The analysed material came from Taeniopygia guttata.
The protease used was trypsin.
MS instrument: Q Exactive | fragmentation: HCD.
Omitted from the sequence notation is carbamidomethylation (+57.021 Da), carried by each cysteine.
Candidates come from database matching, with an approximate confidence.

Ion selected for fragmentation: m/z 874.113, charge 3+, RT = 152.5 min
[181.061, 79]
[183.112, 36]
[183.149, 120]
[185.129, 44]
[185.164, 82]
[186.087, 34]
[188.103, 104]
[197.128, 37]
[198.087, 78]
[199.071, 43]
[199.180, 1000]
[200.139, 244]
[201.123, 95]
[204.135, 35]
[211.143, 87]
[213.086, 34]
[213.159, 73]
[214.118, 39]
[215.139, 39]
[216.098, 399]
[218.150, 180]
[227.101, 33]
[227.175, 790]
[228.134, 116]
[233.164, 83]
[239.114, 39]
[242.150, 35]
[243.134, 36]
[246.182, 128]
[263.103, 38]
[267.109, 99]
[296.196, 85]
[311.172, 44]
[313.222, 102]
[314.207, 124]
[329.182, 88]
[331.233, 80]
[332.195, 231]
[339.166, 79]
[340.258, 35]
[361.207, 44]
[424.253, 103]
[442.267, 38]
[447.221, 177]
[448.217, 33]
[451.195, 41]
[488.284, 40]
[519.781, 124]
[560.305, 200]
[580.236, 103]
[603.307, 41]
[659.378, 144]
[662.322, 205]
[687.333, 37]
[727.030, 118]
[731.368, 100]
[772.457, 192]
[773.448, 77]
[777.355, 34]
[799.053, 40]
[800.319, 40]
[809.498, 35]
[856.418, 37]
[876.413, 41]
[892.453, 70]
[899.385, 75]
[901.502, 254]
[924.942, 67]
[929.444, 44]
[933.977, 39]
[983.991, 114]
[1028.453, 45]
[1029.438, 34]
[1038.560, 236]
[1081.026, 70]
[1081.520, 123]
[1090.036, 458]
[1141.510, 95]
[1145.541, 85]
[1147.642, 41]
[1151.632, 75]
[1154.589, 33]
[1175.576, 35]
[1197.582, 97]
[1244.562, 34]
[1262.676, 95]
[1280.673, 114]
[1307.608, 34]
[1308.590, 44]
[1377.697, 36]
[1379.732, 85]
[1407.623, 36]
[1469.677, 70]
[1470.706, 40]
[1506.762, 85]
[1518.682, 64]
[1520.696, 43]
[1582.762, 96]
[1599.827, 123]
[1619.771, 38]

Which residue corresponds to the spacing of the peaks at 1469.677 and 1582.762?
A residue mass of 113.084, that of leucine or isoleucine (L/I), matches the observed gap of 113.085.

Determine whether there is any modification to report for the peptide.
Negative.

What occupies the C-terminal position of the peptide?
Lysine, symbol K.

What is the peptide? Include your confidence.
LLSQPDTHEGYVELHELVLDNAK
Probability: 99%

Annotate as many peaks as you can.
185.164 internal LV-CO
186.087 internal NA
188.103 internal SQ-CO
198.087 internal SQ-H2O
199.180 a2
200.139 y2-H2O
201.123 y2-NH3
213.086 internal PD
213.159 internal LV
215.139 internal EL-CO
216.098 internal SQ
218.150 y2
227.175 b2
239.114 internal TH
243.134 internal EL
267.109 internal HE
296.196 b3-H2O
311.172 internal LSQ-H2O
314.207 b3
329.182 internal LSQ
332.195 y3
424.253 b4-H2O
442.267 b4
447.221 y4
451.195 internal PDTH
519.781 y9^2+
560.305 y5
580.236 internal PDTHE
659.378 y6
662.322 b12-NH3^2+
772.457 y7
856.418 y15-NH3^2+
892.453 b8
901.502 y8
924.942 b16^2+
983.991 y17^2+
1038.560 y9
1081.026 y19-H2O^2+
1081.520 y19-NH3^2+
1090.036 y19^2+
1145.541 y20-NH3^2+
1151.632 y10
1197.582 y21^2+
1262.676 y11-H2O
1280.673 y11
1379.732 y12
1469.677 b13
1582.762 b14
1599.827 y14

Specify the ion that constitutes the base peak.
m/z 199.180, ion a2, the first 2 residues (LL), charge 1+, minus CO.

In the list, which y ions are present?
y2, y3, y4, y5, y6, y7, y8, y9, y10, y11, y12, y14, y17, y19 and y21.